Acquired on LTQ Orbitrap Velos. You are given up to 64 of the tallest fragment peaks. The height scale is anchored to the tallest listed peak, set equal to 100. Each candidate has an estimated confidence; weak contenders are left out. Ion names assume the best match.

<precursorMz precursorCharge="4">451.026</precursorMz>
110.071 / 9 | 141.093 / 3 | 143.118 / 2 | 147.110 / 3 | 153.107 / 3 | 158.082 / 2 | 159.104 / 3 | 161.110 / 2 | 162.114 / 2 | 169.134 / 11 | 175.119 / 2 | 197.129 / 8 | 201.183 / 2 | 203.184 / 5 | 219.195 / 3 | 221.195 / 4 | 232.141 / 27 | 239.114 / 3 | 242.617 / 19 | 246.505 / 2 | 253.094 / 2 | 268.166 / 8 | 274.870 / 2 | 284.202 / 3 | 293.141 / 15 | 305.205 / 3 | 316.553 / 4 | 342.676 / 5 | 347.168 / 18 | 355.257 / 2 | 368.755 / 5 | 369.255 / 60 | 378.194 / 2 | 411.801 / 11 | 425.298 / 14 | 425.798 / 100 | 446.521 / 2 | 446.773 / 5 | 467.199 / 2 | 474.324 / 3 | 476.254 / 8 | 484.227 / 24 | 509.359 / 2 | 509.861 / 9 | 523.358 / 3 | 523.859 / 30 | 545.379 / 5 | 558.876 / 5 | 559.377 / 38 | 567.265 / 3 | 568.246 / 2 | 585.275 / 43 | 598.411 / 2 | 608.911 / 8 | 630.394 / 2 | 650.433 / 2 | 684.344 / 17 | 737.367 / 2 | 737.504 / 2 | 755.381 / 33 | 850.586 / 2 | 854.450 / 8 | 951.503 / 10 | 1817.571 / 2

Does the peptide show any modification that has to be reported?
Yes, list an iTRAQ 8-plex tag on the N-terminus and an iTRAQ 8-plex tag on K1.

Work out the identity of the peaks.
175.119 = y1, 232.141 = y2, 347.168 = y3, 484.227 = y4, 242.617 = y4++, 585.275 = y5, 293.141 = y5++, 684.344 = y6, 342.676 = y6++, 755.381 = y7, 378.194 = y7++, 854.450 = y8, 951.503 = y9, 476.254 = y9++, 425.798 = b2++, 474.324 = b3++, 523.859 = b4++, 559.377 = b5++, 608.911 = b6++, 467.199 = y4-NH3, 567.265 = y5-H2O, 568.246 = y5-NH3, 737.367 = y7-H2O, 650.433 = b7-H2O++, 446.521 = parent-H2O++++, 446.773 = parent-NH3++++, 169.134 = PV-CO internal, 197.129 = PV internal, 239.114 = TH internal, 253.094 = HD internal, 268.166 = PVA internal, 110.071 = imm. H

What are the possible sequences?
(itraq8)-K(itraq8)IPVAVTHDGR
Estimated confidence: firm, 99%

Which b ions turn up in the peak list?
b2, b3, b4, b5 and b6.

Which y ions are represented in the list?
y1, y2, y3, y4, y5, y6, y7, y8 and y9.

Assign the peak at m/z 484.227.
That peak, m/z 484.227, is y4: the last 4 residues (HDGR), charge 1+.